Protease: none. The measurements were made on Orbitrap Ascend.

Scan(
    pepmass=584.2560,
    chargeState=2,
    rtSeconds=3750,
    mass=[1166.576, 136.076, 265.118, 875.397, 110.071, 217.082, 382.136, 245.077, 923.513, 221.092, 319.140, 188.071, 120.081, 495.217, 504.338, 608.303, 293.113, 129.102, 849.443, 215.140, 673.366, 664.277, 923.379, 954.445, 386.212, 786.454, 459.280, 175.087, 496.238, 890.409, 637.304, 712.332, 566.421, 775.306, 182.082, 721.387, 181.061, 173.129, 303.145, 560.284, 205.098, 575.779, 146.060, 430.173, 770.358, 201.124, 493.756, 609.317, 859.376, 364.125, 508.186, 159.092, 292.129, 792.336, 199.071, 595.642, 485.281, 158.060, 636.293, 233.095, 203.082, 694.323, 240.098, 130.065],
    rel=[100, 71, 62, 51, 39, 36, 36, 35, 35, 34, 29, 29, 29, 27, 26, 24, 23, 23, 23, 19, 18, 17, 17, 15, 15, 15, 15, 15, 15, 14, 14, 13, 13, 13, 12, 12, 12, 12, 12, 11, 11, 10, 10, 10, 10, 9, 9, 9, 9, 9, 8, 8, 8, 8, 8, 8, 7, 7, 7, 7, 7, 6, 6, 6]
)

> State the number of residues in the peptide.
Residue count: 9.

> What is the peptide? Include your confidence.
YEYCIKEGY 99%

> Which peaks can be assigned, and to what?
immonium Y (136.076), y1 (182.082), y2-H2O (221.092), a2 (265.118), b2 (293.113), y4 (496.238), y5 (609.317), y6-H2O (694.323), y6 (712.332), y7 (875.397)
Likely interfering peptide: DEHLLIQHY (2+, m/z 584.29): b2 (245.077), y2 (319.140), b3 (382.136), b4 (495.217), y4 (560.284), b5 (608.303), y5 (673.366), b6 (721.387), y6 (786.454), b7 (849.443), y7 (923.513)